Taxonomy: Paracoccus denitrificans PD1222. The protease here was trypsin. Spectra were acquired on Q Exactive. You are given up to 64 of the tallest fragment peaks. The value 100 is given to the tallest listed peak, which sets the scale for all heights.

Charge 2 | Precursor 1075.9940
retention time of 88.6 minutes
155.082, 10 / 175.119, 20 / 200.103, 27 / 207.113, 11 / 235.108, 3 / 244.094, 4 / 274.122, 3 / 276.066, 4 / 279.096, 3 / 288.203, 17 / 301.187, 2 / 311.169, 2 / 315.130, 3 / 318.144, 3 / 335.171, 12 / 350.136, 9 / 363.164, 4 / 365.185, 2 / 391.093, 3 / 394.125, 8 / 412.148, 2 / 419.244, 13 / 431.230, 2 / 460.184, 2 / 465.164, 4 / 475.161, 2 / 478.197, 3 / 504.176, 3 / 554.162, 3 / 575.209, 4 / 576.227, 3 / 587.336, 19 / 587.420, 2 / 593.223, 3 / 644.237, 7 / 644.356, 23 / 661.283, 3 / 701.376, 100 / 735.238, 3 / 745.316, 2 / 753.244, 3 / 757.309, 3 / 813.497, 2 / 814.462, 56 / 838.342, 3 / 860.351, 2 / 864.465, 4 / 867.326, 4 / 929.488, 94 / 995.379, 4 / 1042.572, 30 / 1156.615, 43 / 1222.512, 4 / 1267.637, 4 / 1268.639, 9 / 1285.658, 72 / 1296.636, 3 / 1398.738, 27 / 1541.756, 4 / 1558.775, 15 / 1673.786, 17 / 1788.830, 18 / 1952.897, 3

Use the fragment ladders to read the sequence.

The precursor has m/z 1075.9940 and charge 2+, which gives a neutral mass of 2149.973 Da.

y-ion ladder, read starting at the C-terminus, from H2O plus a proton (19.018):
y1 175.119: +156.101 = R
y2 288.203: +113.084 = L/I
y3 419.244: +131.041 = M
y5 587.336: +168.092 = a gap (could be A + P, in either order)
y6 644.356: +57.020 = G
y7 701.376: +57.020 = G
y8 814.462: +113.086 = L/I
y9 929.488: +115.026 = D
y10 1042.572: +113.084 = L/I
y11 1156.615: +114.043 = N
y12 1285.658: +129.043 = E
y13 1398.738: +113.080 = L/I
y14 1558.775: +160.037 = C(+57.02)
y15 1673.786: +115.011 = D
y16 1788.830: +115.044 = D
Subtract the last y ion from the whole peptide (MH+): 362.15 = a gap of unknown composition

Here is the b series, read from the N-terminus and starting from a proton (1.007):
b(n) 200.103: +199.096 = a gap (could be A + Q, in either order)
b(n) 363.164: +163.061 = Y
b(n) 478.197: +115.033 = D
b(n) 593.223: +115.026 = D
b(n) 753.244: +160.021 = C(+57.02)
b(n) 995.379: +242.135 = a gap (could be E + L/I, or K + N, in either order)
b(n) 1222.512: +227.133 = a gap (could be A + R, or L/I + N, or Q + V, in either order)

Partial sequence: <199.096>YDDC(cam)LENLDLGG<168.092>MLR. Each L may be isoleucine.

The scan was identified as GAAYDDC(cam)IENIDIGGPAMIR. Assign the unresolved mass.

199.096 Da is GAA, whose residues add up to 199.096.
168.092 Da is PA, whose residues add up to 168.090.
The peptide's calculated mass is 2149.977 Da.

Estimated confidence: 0.99
Assigned peaks: 175.119 -> y1 +R, 288.203 -> y2 +I, 419.244 -> y3 +M, 587.336 -> y5 +PA, 644.356 -> y6 +G, 701.376 -> y7 +G, 814.462 -> y8 +I, 929.488 -> y9 +D, 1042.572 -> y10 +I, 1156.615 -> y11 +N, 1285.658 -> y12 +E, 1398.738 -> y13 +I, 1558.775 -> y14 +C(cam), 1673.786 -> y15 +D, 1788.830 -> y16 +D, 200.103 -> b3 +GAA, 363.164 -> b4 +Y, 478.197 -> b5 +D, 593.223 -> b6 +D, 753.244 -> b7 +C(cam), 995.379 -> b9 +IE, 1222.512 -> b11 +NI, 1267.637 -> y12-18, 1268.639 -> y12-17, 1541.756 -> y14-17, 460.184 -> b5-18, 575.209 -> b6-18, 735.238 -> b7-18, 335.171 -> a4, 155.082 -> GP internal, 207.113 -> AY-28 internal, 235.108 -> AY internal, 244.094 -> EN internal, 274.122 -> C(cam)I internal, 276.066 -> DC(cam) internal, 279.096 -> YD internal, 350.136 -> AYD internal, 391.093 -> DDC(cam) internal, 394.125 -> YDD internal, 465.164 -> AYDD internal, 504.176 -> DDC(cam)I internal